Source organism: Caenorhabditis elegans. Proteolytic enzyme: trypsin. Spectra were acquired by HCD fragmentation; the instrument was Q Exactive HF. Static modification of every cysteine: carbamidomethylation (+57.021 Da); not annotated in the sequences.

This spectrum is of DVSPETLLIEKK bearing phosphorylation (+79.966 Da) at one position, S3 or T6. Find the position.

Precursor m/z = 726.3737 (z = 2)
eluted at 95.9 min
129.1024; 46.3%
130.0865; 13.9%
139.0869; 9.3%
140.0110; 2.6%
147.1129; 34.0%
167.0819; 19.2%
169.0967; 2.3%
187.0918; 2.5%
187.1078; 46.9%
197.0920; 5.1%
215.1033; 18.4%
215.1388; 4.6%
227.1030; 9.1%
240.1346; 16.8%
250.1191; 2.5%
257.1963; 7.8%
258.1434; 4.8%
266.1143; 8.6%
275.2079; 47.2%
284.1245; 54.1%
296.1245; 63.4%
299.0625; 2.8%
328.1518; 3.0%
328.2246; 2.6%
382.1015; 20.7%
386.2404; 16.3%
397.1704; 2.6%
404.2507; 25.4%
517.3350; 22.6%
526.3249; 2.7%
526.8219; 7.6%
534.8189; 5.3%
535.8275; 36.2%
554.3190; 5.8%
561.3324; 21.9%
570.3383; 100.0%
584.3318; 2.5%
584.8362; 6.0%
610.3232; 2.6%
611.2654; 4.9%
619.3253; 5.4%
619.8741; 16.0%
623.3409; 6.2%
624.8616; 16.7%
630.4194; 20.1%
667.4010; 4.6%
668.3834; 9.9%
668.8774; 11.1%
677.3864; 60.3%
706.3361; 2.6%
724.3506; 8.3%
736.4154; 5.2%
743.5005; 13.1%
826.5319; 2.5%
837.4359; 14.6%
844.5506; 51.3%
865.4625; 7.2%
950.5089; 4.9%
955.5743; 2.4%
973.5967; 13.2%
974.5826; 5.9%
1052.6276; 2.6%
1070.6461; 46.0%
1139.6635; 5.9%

Assigned site S3: DVS(+79.97)PETLLIEKK. The site that agrees with y(9)(2+) at 535.8275, y(7) at 844.5506 and y(9) at 1070.6461 is S3 and not T6.

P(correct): 0.99
Fragment matches:
m/z 570.3383: y(10)-H3PO4(2+)
m/z 677.3864: precursor-H3PO4(2+)
m/z 284.1245: b(3)-H3PO4
m/z 844.5506: y(7)
m/z 275.2079: y(2)
m/z 187.1078: a(2)
m/z 129.1024: y(1)-H2O
m/z 1070.6461: y(9)
m/z 535.8275: y(9)(2+)
m/z 147.1129: y(1)
m/z 404.2507: y(3)
m/z 517.3350: y(4)
m/z 382.1015: b(3)
m/z 630.4194: y(5)
m/z 215.1033: b(2)
m/z 240.1346: int EK-H2O
m/z 386.2404: y(3)-H2O
m/z 619.8741: y(11)-H3PO4(2+)
m/z 837.4359: b(8)-H3PO4
m/z 130.0865: y(1)-NH3
m/z 973.5967: y(8)
m/z 743.5005: y(6)
m/z 227.1030: int PE
m/z 724.3506: b(7)-H3PO4
m/z 257.1963: y(2)-H2O
m/z 526.8219: y(9)-H2O(2+)
m/z 1139.6635: y(10)-H3PO4
m/z 554.3190: int PETLL
m/z 619.3253: y(10)(2+)
m/z 197.0920: b(2)-H2O
m/z 611.2654: b(6)-H3PO4
m/z 258.1434: int EK
m/z 667.4010: int PETLLI
m/z 215.1388: int TL
m/z 328.1518: int PET
m/z 610.3232: y(10)-H2O(2+)
m/z 328.2246: int TLL
m/z 1052.6276: y(9)-H2O
m/z 955.5743: y(8)-H2O